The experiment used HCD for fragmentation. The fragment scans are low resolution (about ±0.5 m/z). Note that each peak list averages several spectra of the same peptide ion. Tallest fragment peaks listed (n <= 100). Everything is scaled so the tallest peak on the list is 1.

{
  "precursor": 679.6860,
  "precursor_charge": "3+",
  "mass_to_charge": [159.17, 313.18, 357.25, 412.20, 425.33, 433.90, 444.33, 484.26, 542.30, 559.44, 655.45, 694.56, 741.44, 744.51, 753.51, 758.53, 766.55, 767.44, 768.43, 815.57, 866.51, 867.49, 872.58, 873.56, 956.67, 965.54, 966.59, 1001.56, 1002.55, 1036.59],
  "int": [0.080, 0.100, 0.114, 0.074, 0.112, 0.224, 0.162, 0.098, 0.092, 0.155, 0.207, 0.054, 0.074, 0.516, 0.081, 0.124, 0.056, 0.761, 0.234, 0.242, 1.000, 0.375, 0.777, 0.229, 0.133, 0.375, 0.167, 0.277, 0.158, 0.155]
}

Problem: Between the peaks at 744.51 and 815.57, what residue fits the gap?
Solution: The two peaks differ by 71.06; this matches alanine (A), residue mass 71.04.

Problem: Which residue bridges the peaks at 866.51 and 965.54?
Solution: Subtraction gives 99.03, which matches the residue mass of valine (V) (99.07).

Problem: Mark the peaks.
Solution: 444.33 [y(4)], 559.44 [y(5)], 744.51 [y(7)], 815.57 [y(8)], 872.58 [y(9)], 1001.56 [y(10)], 767.44 [b(7)], 866.51 [b(8)], 433.90 [b(8)^2], 965.54 [b(9)], 1036.59 [b(10)], 542.30 [y(5)-NH3], 768.43 [b(7) isotope], 867.49 [b(8) isotope], 873.56 [y(9) isotope], 966.59 [b(9) isotope], 1002.55 [y(10) isotope]

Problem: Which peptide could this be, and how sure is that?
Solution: DNGHMVIVVAEGAGQDLIAK
Certainty: 99%